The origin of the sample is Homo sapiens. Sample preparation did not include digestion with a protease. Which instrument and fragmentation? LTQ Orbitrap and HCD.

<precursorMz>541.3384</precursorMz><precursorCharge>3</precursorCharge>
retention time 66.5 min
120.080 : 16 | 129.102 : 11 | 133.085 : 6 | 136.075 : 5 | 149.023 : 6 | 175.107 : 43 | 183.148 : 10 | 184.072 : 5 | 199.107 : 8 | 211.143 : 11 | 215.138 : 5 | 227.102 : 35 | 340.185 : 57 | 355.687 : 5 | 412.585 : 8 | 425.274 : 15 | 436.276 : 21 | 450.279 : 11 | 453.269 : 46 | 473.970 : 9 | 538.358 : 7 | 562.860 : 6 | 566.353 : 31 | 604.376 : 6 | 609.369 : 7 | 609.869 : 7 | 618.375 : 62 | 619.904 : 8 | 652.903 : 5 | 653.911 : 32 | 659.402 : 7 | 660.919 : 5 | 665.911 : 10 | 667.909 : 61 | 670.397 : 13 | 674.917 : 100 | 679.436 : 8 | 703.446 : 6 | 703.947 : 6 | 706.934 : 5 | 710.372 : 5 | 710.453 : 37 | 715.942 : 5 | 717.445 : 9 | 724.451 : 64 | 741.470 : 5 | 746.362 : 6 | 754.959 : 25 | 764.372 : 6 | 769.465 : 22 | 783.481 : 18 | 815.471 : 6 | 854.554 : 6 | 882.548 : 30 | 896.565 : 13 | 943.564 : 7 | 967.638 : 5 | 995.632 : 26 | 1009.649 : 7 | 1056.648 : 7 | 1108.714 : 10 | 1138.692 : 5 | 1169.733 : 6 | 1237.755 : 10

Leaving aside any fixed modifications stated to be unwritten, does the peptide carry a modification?
No modification to report.

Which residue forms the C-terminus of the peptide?
G (glycine).

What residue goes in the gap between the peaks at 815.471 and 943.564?
Delta = 128.093; match: lysine (K) (residue mass 128.095).

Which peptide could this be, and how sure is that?
IPEIIIKVRGTQVVG [99%]

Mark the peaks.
{"175.107": "y2", "183.148": "a2", "199.107": "internal PE-CO", "211.143": "b2", "227.102": "internal PE", "340.185": "b3", "425.274": "a4", "453.269": "b4", "538.358": "a5", "566.353": "b5", "665.911": "b12-H2O 2+", "674.917": "b12 2+", "679.436": "b6", "715.942": "b13-NH3 2+", "724.451": "b13 2+", "754.959": "y14 2+", "815.471": "y8", "943.564": "y9", "1056.648": "y10", "1169.733": "y11"}

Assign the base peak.
Peak at m/z 674.917, assigned b12 2+: the first 12 residues (IPEIIIKVRGTQ), charge 2+.